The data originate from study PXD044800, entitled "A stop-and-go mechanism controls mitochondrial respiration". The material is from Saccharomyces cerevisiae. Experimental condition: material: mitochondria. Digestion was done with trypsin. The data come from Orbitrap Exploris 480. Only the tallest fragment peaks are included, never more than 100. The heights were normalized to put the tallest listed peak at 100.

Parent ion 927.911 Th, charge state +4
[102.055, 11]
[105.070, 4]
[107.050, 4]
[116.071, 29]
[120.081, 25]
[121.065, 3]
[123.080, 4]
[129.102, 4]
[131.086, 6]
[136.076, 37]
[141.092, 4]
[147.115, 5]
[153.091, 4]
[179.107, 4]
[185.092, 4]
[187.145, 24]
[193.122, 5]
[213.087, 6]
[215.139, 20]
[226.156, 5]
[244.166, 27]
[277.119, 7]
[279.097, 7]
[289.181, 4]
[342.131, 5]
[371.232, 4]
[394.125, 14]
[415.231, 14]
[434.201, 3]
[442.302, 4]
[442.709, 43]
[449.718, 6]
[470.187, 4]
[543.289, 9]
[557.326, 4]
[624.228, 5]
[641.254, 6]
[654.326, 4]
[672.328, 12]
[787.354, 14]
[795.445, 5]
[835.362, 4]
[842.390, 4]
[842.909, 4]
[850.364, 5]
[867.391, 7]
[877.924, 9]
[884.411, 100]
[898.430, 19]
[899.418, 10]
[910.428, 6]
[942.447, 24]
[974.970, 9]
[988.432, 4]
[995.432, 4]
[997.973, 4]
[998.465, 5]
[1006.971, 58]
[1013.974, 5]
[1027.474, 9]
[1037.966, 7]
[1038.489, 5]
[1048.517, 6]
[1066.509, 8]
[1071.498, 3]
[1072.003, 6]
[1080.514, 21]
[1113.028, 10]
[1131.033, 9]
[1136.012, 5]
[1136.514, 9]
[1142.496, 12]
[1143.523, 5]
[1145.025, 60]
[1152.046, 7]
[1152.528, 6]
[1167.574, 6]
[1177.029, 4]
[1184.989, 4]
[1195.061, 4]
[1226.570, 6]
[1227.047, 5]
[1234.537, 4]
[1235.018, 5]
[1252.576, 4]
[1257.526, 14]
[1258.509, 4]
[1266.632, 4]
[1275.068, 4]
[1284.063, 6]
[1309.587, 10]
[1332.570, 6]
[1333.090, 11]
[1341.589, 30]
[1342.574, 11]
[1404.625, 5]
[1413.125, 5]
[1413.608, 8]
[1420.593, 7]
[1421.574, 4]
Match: TLVGVSHTNEEVRNM(+15.99)AEEFEYDDE(+14.02)PDEQGNPK
Certainty: 0.90
Mods: oxidation on M15 and methylation on E24
Theoretical neutral mass: 3707.6169 Da
Share of listed intensity explained: 73%
Backbone bonds with an ion: 21 of 31
Observed mass: 3707.615 Da
Order not fixed by the main ion series: T1-L2, V3-G4, V5-S6, H7-T8, N9-E11, R13-A16, G29-N30
Ion assignments: 102.055 -> E immonium, 120.081 -> F immonium, 129.102 -> y1-H2O, 136.076 -> Y immonium, 147.115 -> y1, 185.092 -> internal-PD-CO, 187.145 -> a2, 213.087 -> internal-PD, 215.139 -> b2, 226.156 -> y2-H2O, 244.166 -> y2, 277.119 -> internal-EF, 279.097 -> internal-YD, 342.131 -> internal-PDE, 371.232 -> b4, 394.125 -> internal-YDD, 415.231 -> y4, 434.201 -> y8-NH3²⁺, 442.709 -> y8²⁺, 470.187 -> internal-PDEQ, 543.289 -> y5, 557.326 -> b6, 641.254 -> internal-PDEQGN, 654.326 -> y6-H2O, 672.328 -> y6, 787.354 -> y7, 795.445 -> b8, 867.391 -> y8-NH3, 877.924 -> b16²⁺, 884.411 -> y8, 942.447 -> b17²⁺, 997.973 -> b18-H2O²⁺, 998.465 -> b18-NH3²⁺, 1006.971 -> b18²⁺, 1027.474 -> y9, 1071.498 -> b19-H2O²⁺, 1072.003 -> b19-NH3²⁺, 1080.514 -> b19²⁺, 1136.012 -> b20-H2O²⁺, 1136.514 -> b20-NH3²⁺, 1142.496 -> y10, 1145.025 -> b20²⁺, 1167.574 -> b11, 1226.570 -> b21²⁺, 1257.526 -> y11, 1266.632 -> b12, 1275.068 -> b22-H2O²⁺, 1284.063 -> b22²⁺, 1332.570 -> b23-H2O²⁺, 1333.090 -> b23-NH3²⁺, 1341.589 -> b23²⁺, 1404.625 -> b24-NH3²⁺, 1413.125 -> b24²⁺, 1420.593 -> y12